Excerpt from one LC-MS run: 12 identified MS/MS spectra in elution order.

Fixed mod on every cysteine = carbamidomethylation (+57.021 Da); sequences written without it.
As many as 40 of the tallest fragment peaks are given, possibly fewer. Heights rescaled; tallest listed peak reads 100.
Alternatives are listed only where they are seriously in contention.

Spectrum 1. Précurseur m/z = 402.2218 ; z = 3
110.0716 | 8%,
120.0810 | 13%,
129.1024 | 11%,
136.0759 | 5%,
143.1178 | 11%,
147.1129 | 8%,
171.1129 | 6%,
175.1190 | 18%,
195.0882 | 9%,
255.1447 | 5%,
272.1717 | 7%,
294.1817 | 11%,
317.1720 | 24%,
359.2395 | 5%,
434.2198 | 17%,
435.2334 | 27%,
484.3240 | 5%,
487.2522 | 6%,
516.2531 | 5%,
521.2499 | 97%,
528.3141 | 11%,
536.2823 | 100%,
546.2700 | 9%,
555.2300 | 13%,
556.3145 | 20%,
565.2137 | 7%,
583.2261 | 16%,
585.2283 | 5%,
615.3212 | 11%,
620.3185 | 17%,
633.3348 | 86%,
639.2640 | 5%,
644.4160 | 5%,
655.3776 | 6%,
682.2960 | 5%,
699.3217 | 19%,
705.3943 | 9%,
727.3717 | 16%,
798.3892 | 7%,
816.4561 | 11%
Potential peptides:
- IANNHVYVFK [highly likely]
Ions assigned: y1 +K 147.1129, y2 +F 294.1817, y4 +YV 556.3145, y5 +V 655.3776, y1-H2O 129.1024, imm(H) 110.0716, imm(F) 120.0810, imm(Y) 136.0759

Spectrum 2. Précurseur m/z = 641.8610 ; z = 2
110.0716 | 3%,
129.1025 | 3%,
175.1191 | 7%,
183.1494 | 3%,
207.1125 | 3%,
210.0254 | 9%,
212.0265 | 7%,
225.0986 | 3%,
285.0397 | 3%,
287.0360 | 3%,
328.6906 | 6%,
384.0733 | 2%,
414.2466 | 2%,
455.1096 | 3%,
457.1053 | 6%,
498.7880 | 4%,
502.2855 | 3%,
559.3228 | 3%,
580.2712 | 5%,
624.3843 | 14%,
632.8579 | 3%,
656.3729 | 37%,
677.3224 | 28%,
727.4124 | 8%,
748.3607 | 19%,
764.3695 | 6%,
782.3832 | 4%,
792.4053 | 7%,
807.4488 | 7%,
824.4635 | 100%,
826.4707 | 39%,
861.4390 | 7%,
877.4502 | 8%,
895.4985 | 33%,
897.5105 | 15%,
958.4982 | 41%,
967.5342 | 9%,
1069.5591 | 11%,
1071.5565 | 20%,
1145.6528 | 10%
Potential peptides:
- HSVTGGVGSIQLK [highly likely]
Ions assigned: y12 1145.6528, b2 +HS 225.0986, b9 782.3832, y1-H2O 129.1025, b9-H2O 764.3695, b10-H2O 877.4502, parent-H2O^2 632.8579, imm(H) 110.0716

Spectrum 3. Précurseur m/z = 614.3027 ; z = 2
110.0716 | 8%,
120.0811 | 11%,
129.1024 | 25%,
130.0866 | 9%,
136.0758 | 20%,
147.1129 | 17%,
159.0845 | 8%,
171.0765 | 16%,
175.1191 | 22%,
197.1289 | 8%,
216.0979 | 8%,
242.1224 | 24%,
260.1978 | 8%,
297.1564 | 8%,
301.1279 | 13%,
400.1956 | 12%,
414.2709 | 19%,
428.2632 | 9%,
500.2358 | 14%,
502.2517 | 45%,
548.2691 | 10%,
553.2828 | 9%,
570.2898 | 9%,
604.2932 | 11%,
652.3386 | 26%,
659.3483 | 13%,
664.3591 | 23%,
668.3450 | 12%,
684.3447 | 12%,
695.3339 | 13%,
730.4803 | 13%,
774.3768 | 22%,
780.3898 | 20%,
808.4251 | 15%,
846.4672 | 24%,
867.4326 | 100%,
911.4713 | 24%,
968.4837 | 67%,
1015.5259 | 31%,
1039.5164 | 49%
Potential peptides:
- STATSQNMFLK [almost certain]
Ions assigned: y1 +K 147.1129, y2 +L 260.1978, y5 +NMF 652.3386, y6 +Q 780.3898, y7 +S 867.4326, y8 +T 968.4837, y9 +A 1039.5164, y1-H2O 129.1024, y1-NH3 130.0866, b2-H2O 171.0765, imm(F) 120.0811

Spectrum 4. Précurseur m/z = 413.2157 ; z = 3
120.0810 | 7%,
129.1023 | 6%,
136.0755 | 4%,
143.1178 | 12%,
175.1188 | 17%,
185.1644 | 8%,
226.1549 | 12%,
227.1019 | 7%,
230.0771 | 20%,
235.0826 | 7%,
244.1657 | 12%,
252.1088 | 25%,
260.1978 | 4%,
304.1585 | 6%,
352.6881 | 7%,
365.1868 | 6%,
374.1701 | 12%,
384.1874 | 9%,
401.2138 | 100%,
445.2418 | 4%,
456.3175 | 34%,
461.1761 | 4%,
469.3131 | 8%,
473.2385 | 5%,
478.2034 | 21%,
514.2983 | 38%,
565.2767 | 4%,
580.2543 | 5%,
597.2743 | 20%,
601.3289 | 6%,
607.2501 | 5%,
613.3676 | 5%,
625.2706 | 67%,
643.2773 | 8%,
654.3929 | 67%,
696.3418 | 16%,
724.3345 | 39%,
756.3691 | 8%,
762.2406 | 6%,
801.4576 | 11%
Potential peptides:
- NHPEFVLPER [almost certain]
Ions assigned: y1 +R 175.1188, y2 +E 304.1585, y3 +P 401.2138, y4 +L 514.2983, y5 +V 613.3676, y7^2 +EF 445.2418, b2 +NH 252.1088, b4 +PE 478.2034, b5 +F 625.2706, b6 +V 724.3345, y3-NH3 384.1874, b2-NH3 235.0826, b4-NH3 461.1761, a5 597.2743, a6 696.3418, int PE 227.1019, int PEF 374.1701, int PEFV 473.2385, imm(F) 120.0810

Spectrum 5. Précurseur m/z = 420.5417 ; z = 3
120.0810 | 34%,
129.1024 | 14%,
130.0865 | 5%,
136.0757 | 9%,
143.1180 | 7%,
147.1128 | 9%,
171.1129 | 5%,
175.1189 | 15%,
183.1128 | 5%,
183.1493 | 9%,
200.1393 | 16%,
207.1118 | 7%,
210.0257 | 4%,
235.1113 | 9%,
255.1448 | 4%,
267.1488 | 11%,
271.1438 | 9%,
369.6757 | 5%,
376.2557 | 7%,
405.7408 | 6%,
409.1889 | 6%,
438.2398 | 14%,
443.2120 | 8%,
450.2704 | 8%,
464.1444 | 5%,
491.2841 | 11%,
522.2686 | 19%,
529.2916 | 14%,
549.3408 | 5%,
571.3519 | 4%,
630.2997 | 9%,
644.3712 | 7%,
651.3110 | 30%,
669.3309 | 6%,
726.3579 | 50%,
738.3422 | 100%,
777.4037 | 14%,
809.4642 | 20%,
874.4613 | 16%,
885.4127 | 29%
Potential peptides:
- NLFFSCDTKK [almost certain]
Ions assigned: y1 +K 147.1128, y3 +TK 376.2557, y4 +D 491.2841, y5 +C 651.3110, y6 +S 738.3422, y6^2 369.6757, y7 +F 885.4127, y7^2 443.2120, b4 522.2686, y1-H2O 129.1024, y1-NH3 130.0865, a2 200.1393, int SCDT 464.1444, imm(F) 120.0810

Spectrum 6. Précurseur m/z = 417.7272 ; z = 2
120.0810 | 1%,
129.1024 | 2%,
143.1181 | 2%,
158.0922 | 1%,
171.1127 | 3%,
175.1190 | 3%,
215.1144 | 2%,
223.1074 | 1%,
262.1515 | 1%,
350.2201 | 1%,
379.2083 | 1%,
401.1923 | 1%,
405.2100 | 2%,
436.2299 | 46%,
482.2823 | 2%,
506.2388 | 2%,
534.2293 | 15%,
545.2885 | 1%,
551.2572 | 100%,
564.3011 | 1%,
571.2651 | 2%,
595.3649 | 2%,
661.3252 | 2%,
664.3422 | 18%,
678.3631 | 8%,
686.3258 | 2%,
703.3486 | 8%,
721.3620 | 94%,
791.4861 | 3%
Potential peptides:
- IVADNFR [highly likely]
Ions assigned: y1 +R 175.1190, y3 +NF 436.2299, y4 +D 551.2572, y6 +VA 721.3620, y1-NH3 158.0922, y4-NH3 534.2293, y6-H2O 703.3486, int VA-CO 143.1181, int VA 171.1127, imm(F) 120.0810

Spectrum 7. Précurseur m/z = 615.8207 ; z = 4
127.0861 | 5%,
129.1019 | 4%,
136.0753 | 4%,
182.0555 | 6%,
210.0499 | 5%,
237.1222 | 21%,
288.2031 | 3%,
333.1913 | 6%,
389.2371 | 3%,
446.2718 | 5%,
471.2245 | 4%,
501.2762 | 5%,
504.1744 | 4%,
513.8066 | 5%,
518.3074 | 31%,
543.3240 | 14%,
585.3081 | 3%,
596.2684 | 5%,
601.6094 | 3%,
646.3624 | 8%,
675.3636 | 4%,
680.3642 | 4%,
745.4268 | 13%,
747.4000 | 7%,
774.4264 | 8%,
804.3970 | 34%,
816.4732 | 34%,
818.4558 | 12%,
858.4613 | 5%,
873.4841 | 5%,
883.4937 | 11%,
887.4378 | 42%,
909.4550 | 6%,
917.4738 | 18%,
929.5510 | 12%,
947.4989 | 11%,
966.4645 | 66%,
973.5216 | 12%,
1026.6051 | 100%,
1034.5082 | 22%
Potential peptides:
- AMEALNNKDFDGKPLAVQPFVR [highly likely]
Ions assigned: y4 518.3074, y5 +Q 646.3624, y6 +V 745.4268, y7 +A 816.4732, y8 +L 929.5510, y9 +P 1026.6051, y9^2 513.8066, y4-NH3 501.2762

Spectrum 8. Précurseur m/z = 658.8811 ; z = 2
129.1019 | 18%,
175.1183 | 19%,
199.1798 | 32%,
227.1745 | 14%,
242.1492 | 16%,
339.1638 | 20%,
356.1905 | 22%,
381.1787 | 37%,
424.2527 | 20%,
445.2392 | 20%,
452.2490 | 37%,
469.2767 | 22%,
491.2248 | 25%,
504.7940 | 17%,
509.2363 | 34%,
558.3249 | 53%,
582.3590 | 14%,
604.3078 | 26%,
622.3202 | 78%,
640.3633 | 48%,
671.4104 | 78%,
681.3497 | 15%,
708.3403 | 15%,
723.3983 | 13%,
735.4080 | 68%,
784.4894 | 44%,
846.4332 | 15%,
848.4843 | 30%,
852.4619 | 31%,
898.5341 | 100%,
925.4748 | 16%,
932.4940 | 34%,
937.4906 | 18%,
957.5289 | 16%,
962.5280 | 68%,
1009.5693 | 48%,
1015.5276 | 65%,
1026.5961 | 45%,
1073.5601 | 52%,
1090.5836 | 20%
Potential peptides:
- LLQNLLIQSM(+15.99)K [almost certain]
Ions assigned: y3 +SM(+15.99)K 381.1787, y4 +Q 509.2363, y5 +I 622.3202, y6 +L 735.4080, y7 +L 848.4843, y8 +N 962.5280, y9 +Q 1090.5836, b2 +LL 227.1745, b4 +QN 469.2767, b5 +L 582.3590, y1-H2O 129.1019, y4-CH4SO 445.2392, y4-H2O 491.2248, y5-CH4SO 558.3249, y5-H2O 604.3078, y6-CH4SO 671.4104, y7-CH4SO 784.4894, y8-CH4SO 898.5341, y9-CH4SO 1026.5961, y9-NH3 1073.5601, b4-NH3 452.2490, a2 199.1798, int LQ 242.1492, int LQN 356.1905

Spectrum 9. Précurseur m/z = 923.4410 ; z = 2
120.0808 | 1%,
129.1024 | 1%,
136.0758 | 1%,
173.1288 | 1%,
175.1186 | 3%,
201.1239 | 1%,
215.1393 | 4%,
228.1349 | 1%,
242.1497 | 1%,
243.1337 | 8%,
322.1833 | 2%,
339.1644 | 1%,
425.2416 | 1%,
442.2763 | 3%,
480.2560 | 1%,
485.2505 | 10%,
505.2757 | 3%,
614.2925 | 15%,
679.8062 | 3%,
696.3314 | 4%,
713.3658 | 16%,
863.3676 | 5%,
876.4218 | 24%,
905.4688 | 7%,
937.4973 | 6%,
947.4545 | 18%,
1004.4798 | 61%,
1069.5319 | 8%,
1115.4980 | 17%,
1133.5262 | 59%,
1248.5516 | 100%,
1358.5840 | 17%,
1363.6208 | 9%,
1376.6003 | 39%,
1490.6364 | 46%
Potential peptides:
- LELNQDEGAYVEYFR [almost certain]
Ions assigned: y1 +R 175.1186, y2 +F 322.1833, y3 +Y 485.2505, y4 +E 614.2925, y5 +V 713.3658, y6 +Y 876.4218, y7 +A 947.4545, y8 +G 1004.4798, y10 +DE 1248.5516, y11 +Q 1376.6003, y12 +N 1490.6364, b2 +LE 243.1337, y11-H2O 1358.5840, y11-H2O^2 679.8062, b10-H2O 1115.4980, a2 215.1393, int LN 228.1349, imm(F) 120.0808, imm(Y) 136.0758

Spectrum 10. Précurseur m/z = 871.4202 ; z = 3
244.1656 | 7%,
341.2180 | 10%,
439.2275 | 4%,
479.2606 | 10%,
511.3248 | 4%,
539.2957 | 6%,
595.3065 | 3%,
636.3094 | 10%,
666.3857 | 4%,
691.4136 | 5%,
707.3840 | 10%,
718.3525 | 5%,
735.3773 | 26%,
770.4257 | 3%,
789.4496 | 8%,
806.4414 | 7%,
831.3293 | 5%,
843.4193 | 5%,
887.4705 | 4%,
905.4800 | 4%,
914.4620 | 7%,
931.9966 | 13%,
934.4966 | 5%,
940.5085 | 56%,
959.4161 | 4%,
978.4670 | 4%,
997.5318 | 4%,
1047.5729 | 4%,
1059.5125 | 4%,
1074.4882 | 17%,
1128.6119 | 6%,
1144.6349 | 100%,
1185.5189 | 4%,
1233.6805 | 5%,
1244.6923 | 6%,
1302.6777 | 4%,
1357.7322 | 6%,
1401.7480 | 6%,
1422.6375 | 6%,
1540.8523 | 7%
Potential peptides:
- YGSIGWSVGAVLGYQCADQQLDPK [highly likely]
Ions assigned: y2 +PK 244.1656, y7 843.4193, y8 +A 914.4620, y9 +C 1074.4882, y12 +GYQ 1422.6375, b10 978.4670, y10-NH3 1185.5189

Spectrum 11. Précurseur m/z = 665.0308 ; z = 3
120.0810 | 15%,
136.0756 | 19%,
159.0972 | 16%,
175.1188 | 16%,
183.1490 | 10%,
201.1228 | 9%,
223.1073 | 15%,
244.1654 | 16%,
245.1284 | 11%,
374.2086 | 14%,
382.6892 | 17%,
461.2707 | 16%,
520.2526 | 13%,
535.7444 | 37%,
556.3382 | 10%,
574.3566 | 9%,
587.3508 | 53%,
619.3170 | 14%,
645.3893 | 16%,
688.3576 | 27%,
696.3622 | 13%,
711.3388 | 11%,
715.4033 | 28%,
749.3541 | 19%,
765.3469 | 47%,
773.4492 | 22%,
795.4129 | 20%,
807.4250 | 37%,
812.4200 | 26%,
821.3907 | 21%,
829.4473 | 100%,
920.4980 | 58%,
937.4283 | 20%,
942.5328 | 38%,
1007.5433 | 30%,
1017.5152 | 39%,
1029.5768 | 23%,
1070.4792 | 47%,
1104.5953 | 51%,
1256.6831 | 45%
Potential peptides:
- SYPIYIGSGLLNQGELIR [highly likely]
Ions assigned: y1 +R 175.1188, y5 587.3508, y6 +Q 715.4033, y7 +N 829.4473, y8 +L 942.5328, y12 1256.6831, y7-NH3 812.4200, a2 223.1073, int YPI 374.2086, imm(Y) 136.0756

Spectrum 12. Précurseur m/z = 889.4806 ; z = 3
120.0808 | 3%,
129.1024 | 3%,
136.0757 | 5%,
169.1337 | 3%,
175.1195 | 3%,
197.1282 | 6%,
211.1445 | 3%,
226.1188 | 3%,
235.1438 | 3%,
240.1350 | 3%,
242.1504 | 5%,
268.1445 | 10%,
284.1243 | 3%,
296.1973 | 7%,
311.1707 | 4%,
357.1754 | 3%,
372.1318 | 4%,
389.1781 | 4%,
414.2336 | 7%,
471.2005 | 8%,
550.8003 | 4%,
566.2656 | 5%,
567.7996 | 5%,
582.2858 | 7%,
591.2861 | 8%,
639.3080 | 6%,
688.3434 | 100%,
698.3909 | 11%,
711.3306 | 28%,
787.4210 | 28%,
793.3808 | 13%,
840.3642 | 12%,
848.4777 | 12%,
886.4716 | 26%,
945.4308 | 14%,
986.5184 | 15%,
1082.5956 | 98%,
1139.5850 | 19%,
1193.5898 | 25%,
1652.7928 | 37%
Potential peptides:
- TALQISFPQLENELPVVVPCNVAK [highly likely]
Ions assigned: y5 591.2861, y6 +P 688.3434, y7 +V 787.4210, y8 +V 886.4716, y10 +PV 1082.5956, b4 414.2336, b9 986.5184, y1-H2O 129.1024, int PV-CO 169.1337, int PV 197.1282, int LP 211.1445, int PQ 226.1188, int LQ 242.1504, int PVV 296.1973, int LEN 357.1754, int PCN 372.1318, int VPCN 471.2005, int PQLEN 582.2858, int PQLENE 711.3306, imm(F) 120.0808

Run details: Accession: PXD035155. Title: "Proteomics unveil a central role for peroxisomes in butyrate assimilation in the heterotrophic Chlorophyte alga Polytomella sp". Taxonomy: Polytomella sp. SAG 198.80. The sample: strain: SAG 198.80; material: cells; medium: HBP medium with butyrate (1 gC/L); time: exponential growth phase. Cleaved with trypsin. These spectra were measured on Q Exactive HF.